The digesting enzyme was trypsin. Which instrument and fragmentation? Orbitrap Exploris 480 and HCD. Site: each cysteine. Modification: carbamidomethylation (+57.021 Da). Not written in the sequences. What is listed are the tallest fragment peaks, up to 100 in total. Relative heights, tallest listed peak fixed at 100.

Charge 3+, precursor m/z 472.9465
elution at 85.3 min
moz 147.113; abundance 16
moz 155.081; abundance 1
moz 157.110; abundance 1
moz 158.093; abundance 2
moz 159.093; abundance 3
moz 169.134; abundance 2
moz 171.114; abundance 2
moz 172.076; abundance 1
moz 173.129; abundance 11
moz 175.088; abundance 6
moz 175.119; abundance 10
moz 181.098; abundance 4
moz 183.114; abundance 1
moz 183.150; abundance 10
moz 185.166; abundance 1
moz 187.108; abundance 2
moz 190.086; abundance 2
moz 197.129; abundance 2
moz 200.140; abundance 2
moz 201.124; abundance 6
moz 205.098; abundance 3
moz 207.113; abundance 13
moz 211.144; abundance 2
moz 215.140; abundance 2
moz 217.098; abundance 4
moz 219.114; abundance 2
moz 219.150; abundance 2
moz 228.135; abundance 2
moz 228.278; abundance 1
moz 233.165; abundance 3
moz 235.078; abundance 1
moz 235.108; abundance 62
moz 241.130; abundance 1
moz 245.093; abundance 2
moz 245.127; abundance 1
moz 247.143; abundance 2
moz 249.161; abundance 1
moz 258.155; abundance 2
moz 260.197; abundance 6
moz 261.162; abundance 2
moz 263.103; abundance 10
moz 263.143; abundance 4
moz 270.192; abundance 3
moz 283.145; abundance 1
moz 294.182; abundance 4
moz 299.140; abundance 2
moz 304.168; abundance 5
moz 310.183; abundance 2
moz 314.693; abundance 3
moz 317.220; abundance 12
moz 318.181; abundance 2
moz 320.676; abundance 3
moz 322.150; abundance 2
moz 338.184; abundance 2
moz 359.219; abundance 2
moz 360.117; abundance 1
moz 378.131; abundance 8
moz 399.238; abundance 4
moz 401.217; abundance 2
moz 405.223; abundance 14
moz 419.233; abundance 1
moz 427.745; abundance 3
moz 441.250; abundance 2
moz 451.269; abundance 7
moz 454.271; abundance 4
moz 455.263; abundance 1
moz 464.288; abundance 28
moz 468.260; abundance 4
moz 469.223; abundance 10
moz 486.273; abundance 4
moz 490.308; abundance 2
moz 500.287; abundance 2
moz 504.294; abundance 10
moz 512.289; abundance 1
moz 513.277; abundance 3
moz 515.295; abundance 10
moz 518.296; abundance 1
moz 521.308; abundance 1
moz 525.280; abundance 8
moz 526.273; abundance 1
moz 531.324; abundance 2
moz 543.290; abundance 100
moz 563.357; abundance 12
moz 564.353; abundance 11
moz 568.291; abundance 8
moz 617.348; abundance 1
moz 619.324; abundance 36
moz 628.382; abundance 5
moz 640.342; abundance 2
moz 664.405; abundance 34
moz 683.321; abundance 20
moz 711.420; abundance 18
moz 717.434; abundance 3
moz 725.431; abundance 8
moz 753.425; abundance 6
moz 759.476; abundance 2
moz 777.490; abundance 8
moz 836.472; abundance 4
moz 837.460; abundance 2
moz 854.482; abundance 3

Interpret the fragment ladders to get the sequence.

Precursor m/z 472.9465, charge 3+, neutral mass 1415.818 Da.

y-ion series, C-terminus onward, starting at 19.018 (water plus a proton):
y1 147.113: +128.095 = K
y2 260.197: +113.084 = L/I
y3 317.220: +57.023 = G
y4 464.288: +147.068 = F
y5 563.357: +99.069 = V
y6 664.405: +101.048 = T
y7 777.490: +113.085 = L/I
How far from the last y ion to MH+? 639.33 = a gap that this step does not resolve

Start at 1.007 (a proton) and follow the b series from the N-terminus:
b2 270.192: +269.185 = possibly L/I + R
b3 399.238: +129.046 = E
b4 486.273: +87.035 = S
b5 543.290: +57.017 = G
b6 640.342: +97.052 = P
b7 753.425: +113.083 = L/I
b8 854.482: +101.057 = T

Partial sequence: (269.185 Da)ESGPLTVFGLK. Leu and Ile weigh the same, so both are written L.

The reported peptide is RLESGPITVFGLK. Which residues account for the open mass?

269.185: RL, 269.185 by calculation
The whole peptide comes to 1415.814 Da, against 1415.818 measured.

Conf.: 99%
Annotation:
  147.113 y1
  260.197 y2
  263.143 b5-H2O^2
  270.192 b2
  304.168 int. VFG
  317.220 y3
  318.181 int. FGL
  320.676 b6^2
  399.238 b3
  419.233 b8-NH3^2
  427.745 b8^2
  464.288 y4
  468.260 b4-H2O
  486.273 b4
  515.295 a5
  525.280 b5-H2O
  543.290 b5
  563.357 y5
  640.342 b6
  664.405 y6
  725.431 a7
  753.425 b7
  759.476 y7-H2O
  777.490 y7
  836.472 b8-H2O
  854.482 b8
Looks chimeric with: DFDVFM(ox)R (2+, m/z 473.21): y1 175.119, b2 263.103, b3 378.131, y3 469.223, y4 568.291, y5 683.321